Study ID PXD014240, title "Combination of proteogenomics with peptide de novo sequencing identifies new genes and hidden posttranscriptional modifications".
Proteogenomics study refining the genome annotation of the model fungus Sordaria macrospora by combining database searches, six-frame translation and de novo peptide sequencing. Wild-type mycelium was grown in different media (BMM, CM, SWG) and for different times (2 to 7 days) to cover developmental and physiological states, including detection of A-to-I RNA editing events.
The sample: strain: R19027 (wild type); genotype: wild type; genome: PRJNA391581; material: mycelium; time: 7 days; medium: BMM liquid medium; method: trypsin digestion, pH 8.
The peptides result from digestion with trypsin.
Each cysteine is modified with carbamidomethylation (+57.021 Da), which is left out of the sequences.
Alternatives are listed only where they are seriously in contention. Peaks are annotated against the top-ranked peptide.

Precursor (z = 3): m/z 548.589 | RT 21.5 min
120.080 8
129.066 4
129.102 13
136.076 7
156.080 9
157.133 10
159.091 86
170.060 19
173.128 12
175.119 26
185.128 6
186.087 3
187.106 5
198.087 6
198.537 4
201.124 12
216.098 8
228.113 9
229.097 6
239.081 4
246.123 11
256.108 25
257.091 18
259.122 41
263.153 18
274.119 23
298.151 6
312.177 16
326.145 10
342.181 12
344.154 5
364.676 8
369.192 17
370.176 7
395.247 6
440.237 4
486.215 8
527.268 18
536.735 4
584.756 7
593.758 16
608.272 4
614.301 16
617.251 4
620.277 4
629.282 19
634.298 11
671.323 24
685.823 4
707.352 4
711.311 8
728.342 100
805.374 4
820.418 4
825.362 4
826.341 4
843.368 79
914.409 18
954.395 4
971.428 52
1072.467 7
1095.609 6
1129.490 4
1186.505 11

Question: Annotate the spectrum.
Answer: {"y1+ +R": 175.119, "y2+ +H": 312.177, "y3+ +Q": 440.237, "y4+ +S": 527.268, "y5+ +S": 614.301, "y6+ +G": 671.323, "y7+ +G": 728.342, "y7++": 364.676, "y8+ +D": 843.368, "y9+ +A": 914.409, "y10+ +G": 971.428, "y10++": 486.215, "y11+ +T": 1072.467, "y11++": 536.735, "y12+ +G": 1129.490, "y13+ +G": 1186.505, "y13++": 593.758, "y14++ +A": 629.282, "y15++ +L": 685.823, "b2+ +WS": 274.119, "y7-NH3+": 711.311, "y8-H2O+": 825.362, "y8-NH3+": 826.341, "y10-NH3+": 954.395, "y13-H2O++": 584.756, "y14-H2O++": 620.277, "b2-H2O+": 256.108, "b3-H2O+": 369.192, "a2+": 246.123, "int AG": 129.066, "int LA-CO": 157.133, "int SL-CO": 173.128, "int LA": 185.128, "int AGG": 186.087, "int SQ-H2O": 198.087, "int SL": 201.124, "int SQ": 216.098, "immonium W": 159.091}

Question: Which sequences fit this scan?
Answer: WSLAGGTGADGGSSQHR
Estimated confidence: very strong
Runners-up: none

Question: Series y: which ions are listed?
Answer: y1, y2, y3, y4, y5, y6, y7, y8, y9, y10, y11, y12, y13, y14 and y15.

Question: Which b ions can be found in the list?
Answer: b2.